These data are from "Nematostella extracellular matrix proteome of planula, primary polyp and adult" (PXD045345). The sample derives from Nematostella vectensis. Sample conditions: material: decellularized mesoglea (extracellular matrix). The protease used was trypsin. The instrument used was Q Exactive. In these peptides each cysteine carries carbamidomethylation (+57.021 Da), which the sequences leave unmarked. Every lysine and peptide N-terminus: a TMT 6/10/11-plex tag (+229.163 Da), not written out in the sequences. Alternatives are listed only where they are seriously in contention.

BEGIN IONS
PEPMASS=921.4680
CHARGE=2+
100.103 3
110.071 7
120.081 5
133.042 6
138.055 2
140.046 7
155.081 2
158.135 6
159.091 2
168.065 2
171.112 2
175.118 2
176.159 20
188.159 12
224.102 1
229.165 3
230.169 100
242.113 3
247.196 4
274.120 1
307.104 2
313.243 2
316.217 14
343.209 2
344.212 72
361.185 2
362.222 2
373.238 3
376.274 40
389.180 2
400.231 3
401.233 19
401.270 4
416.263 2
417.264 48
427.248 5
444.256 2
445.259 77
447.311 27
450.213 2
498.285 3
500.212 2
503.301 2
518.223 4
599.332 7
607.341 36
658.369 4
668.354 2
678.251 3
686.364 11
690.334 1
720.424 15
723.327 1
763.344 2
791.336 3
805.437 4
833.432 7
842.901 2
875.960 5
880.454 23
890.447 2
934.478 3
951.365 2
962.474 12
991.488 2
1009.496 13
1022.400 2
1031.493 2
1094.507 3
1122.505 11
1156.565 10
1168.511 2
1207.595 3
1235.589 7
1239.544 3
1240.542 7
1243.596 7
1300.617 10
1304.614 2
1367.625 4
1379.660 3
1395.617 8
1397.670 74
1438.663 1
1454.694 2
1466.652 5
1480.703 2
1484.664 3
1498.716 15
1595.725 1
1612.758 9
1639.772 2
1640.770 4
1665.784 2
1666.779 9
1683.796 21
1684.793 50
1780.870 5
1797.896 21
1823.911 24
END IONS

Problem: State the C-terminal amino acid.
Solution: K, that is, lysine.

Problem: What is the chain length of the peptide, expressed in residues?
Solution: Residue count: 12.

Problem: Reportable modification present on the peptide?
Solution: No modification to report.

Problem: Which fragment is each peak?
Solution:
| m/z | ion |
|---|---|
| 376.274 | y1 |
| 447.311 | y2 |
| 607.341 | y3 |
| 720.424 | y4 |
| 880.454 | y5 |
| 1009.496 | y6 |
| 1156.565 | y7 |
| 1243.596 | y8 |
| 1300.617 | y9 |
| 1397.670 | y10 |
| 1498.716 | y11 |
| 344.212 | b1 |
| 445.259 | b2 |
| 599.332 | b4 |
| 686.364 | b5 |
| 833.432 | b6 |
| 962.474 | b7 |
| 1122.505 | b8 |
| 1235.589 | b9 |
| 1395.617 | b10 |
| 1466.652 | b11 |
| 991.488 | y6-H2O |
| 1379.660 | y10-H2O |
| 690.334 | y10-H2O^2 |
| 1480.703 | y11-H2O |
| 427.248 | b2-H2O |
| 668.354 | b5-H2O |
| 316.217 | a1 |
| 417.264 | a2 |
| 658.369 | a5 |
| 805.437 | a6 |
| 934.478 | a7 |
| 1094.507 | a8 |
| 1207.595 | a9 |
| 1367.625 | a10 |
| 1438.663 | a11 |
| 155.081 | int PG |
| 224.102 | int PGS-H2O |
| 242.113 | int PGS |
| 274.120 | int CL |
| 389.180 | int PGSF |
| 518.223 | int PGSFE |
| 678.251 | int PGSFEC |
| 120.081 | imm(F) |
| 133.042 | imm(C(cam)) |
| 230.169 | intact tag |

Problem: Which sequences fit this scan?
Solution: {"NTPGSFECLCAK": "secure, 99%"}

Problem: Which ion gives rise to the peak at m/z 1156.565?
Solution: What appears at m/z 1156.565 is y7, namely the last 7 residues (FECLCAK), charge 1+.